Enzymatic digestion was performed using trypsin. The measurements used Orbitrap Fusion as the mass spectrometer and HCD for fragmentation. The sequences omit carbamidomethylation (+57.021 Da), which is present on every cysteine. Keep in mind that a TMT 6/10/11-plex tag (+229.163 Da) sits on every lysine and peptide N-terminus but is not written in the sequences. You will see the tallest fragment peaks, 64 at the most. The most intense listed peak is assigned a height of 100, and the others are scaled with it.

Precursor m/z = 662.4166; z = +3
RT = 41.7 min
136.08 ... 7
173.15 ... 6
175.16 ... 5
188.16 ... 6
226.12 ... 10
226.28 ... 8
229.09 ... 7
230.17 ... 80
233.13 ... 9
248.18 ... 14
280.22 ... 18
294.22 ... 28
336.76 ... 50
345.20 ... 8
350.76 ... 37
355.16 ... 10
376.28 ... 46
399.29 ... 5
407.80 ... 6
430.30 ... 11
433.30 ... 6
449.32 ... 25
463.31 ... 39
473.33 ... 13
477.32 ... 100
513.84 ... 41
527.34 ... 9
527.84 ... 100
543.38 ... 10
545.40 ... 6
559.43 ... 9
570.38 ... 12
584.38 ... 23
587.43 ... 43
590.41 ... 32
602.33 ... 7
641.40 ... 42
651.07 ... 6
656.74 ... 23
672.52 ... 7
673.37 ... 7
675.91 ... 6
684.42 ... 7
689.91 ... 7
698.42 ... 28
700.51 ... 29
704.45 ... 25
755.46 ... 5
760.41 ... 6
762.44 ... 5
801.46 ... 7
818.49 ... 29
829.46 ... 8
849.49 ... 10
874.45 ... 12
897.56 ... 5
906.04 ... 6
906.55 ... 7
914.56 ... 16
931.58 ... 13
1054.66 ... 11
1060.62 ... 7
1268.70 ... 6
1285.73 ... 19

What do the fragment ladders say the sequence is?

The uncharged mass of the precursor at m/z 662.4166 (3+) is 1984.228 Da.

The y ladder begins at 19.018 (water plus a proton) and is read from the C-terminus:
y1 376.28: +357.26 = K(+229.16)
y2 477.32: +101.04 = T
y3 590.41: +113.09 = L/I
y4 704.45: +114.04 = N
y5 818.49: +114.04 = N
y6 931.58: +113.09 = L/I
y7 1060.62: +129.04 = E
y9 1285.73: +225.11 = perhaps P + Q (order unknown)
From the last y ion up to MH+: 699.51 = perhaps K(+229.16) + L/I, after taking off the terminal +229.16 (order unknown)

b ions, from the N-terminus, starting at a proton (1.007):
b1 587.43: +586.42 = K(+229.16) with the terminal +229.16
b2 700.51: +113.08 = L/I
b(n) 1054.66: +354.15 = a gap (residues unknown)

The steps fix KL[gap 225.11]ELNNLTK, where a mass stands for residues that they leave open. Mass does not tell L from I, so L stands for either.

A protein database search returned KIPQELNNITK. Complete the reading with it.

225.11 Da is PQ, whose residues add up to 225.111.
The whole peptide comes to 1984.229 Da, against 1984.228 measured.

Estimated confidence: 99%
Labelled peaks: 226.12 internal-PQ, 229.09 internal-NN, 230.17 cleaved tag, 294.22 b1^2, 350.76 b2^2, 355.16 internal-PQE, 376.28 y1, 399.29 b3^2, 463.31 b4^2, 477.32 y2, 527.84 b5^2, 559.43 a1, 584.38 b6^2, 587.43 b1, 590.41 y3, 641.40 b7^2, 656.74 p-NH3^3, 672.52 a2, 689.91 b8-NH3^2, 698.42 b8^2, 700.51 b2, 704.45 y4, 801.46 y5-NH3, 818.49 y5, 914.56 y6-NH3, 931.58 y6, 1054.66 b5, 1060.62 y7, 1268.70 y9-NH3, 1285.73 y9